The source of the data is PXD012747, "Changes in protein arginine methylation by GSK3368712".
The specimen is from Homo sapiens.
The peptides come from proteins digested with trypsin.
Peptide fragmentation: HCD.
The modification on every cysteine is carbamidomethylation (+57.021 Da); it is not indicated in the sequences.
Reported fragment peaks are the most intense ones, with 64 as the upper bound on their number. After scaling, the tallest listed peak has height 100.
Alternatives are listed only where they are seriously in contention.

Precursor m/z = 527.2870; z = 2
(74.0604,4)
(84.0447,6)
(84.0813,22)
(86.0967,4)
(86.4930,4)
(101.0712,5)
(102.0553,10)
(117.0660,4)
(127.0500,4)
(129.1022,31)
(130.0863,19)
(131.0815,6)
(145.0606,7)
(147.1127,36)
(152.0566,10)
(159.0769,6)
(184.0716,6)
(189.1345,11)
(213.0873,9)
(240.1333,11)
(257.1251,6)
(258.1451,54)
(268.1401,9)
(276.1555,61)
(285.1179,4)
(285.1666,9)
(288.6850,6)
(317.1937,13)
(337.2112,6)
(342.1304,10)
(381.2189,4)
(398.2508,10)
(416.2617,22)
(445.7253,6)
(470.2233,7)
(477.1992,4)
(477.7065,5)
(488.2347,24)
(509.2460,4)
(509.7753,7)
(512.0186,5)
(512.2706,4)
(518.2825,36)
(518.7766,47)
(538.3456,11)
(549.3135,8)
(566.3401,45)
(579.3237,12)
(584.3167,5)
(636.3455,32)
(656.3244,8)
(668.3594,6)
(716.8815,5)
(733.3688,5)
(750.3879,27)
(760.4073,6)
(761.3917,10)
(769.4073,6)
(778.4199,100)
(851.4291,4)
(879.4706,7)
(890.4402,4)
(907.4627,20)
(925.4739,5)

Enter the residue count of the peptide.
9 amino acid residues.

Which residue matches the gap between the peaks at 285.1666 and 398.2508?
A residue mass of 113.0841, that of leucine or isoleucine (L/I), matches the observed gap of 113.0842.

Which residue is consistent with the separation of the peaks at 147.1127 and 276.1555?
The residue matching the gap of 129.0428 is glutamate (E), residue mass 129.0426.

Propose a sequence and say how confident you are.
QRLPAPDEK
Estimated confidence: 99%
Other contenders: none close

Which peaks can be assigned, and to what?
| m/z | ion |
|---|---|
| 778.4199 | b7 |
| 276.1555 | y2 |
| 258.1451 | y2-H2O |
| 518.7766 | p-NH3++ |
| 566.3401 | b5 |
| 518.2825 | p-H2O++ |
| 147.1127 | y1 |
| 129.1022 | y1-H2O |
| 488.2347 | y4 |
| 84.0813 | imm K-NH3 |
| 907.4627 | b8 |
| 130.0863 | y1-NH3 |
| 538.3456 | a5 |
| 761.3917 | b7-NH3 |
| 398.2508 | b3 |
| 342.1304 | int PDE |
| 102.0553 | imm E |
| 213.0873 | int PD |
| 268.1401 | b2-NH3 |
| 285.1666 | b2 |
| 549.3135 | b5-NH3 |
| 656.3244 | y6 |
| 470.2233 | y4-H2O |
| 879.4706 | a8 |
| 769.4073 | y7 |
| 760.4073 | b7-H2O |
| 84.0447 | imm E-H2O |
| 445.7253 | b8-NH3++ |
| 101.0712 | a1 |
| 86.0967 | imm L/I |
| 890.4402 | b8-NH3 |

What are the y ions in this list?
y1, y2, y4, y6 and y7.

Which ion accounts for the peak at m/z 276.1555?
What appears at m/z 276.1555 is y2, namely the last 2 residues (EK), charge 1+.

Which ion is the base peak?
m/z 778.4199 is b7: the first 7 residues (QRLPAPD), charge 1+.